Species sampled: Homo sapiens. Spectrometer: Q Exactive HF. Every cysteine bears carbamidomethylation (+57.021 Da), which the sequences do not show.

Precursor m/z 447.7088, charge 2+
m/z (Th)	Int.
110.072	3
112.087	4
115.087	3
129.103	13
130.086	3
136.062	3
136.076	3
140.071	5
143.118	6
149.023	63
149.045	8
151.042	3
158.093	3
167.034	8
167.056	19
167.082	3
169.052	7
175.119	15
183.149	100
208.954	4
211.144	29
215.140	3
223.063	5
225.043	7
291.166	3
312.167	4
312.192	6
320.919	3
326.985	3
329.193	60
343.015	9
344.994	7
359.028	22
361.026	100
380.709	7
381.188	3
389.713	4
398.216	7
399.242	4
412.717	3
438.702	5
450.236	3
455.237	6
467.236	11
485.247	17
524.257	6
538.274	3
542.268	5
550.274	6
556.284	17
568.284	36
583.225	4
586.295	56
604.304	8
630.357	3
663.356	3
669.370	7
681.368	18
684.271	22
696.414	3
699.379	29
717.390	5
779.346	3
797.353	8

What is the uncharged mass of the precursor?
893.403 Da, calculated as (m/z − 1.00728) × 2.

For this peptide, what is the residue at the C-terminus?
That is arginine (R).

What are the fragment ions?
175.119 is y(1) +R | 684.271 is y(5) | 797.353 is y(6) +L | 211.144 is b(2) +PL | 158.093 is y(1)-NH3 | 586.295 is y(5)-H3PO4 | 699.379 is y(6)-H3PO4 | 779.346 is y(6)-H2O | 183.149 is a(2) | 438.702 is precursor-H2O²⁺ | 112.087 is immonium R-NH3

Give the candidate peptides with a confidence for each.
PLLNDS(+79.97)R
ID confidence: high, 98%
Alternatives: none close

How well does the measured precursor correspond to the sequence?
Error in ppm: +2.5 (calculated m/z 447.7077).

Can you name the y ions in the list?
y1, y5 and y6.